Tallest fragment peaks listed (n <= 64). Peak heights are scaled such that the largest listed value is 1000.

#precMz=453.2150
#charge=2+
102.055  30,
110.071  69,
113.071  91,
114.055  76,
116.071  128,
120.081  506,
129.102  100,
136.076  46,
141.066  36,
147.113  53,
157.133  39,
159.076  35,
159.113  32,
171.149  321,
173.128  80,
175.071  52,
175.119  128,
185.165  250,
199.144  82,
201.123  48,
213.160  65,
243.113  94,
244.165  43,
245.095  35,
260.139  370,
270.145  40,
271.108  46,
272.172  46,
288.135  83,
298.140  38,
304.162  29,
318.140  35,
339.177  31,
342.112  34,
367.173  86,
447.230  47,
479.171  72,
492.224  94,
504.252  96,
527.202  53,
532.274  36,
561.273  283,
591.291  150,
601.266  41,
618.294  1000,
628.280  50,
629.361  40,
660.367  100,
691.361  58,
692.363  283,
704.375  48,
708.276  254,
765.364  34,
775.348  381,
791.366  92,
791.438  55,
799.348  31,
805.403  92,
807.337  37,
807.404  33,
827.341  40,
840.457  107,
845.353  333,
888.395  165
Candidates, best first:
#1 (+26.02)-NFGGGGNTR - 0.80
Peak identities: y_1 at 175.119 | y_4 at 447.230 | y_5 at 504.252 | y_6 at 561.273 | y_7 at 618.294 | y_8 at 765.364 | b_1 at 141.066 | b_2 at 288.135 | y_7-NH3 at 601.266 | b_2-NH3 at 271.108 | a_1 at 113.071 | a_2 at 260.139 | imm F at 120.081

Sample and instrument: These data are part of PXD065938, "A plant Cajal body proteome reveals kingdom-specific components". The sample derives from Nicotiana benthamiana. Sample conditions: material: leaf nuclear fractions and isolated Cajal bodies; extract: fluorescence-activated sorted nuclei and particles, crosslink reversed; method: label-free, Orbitrap Exploris 480, top20 HCD; pooled peak list. Peptides were produced with trypsin as the protease. These are deconvoluted peaks, so an ion of higher charge, the precursor included, can appear at its 1+ m/z.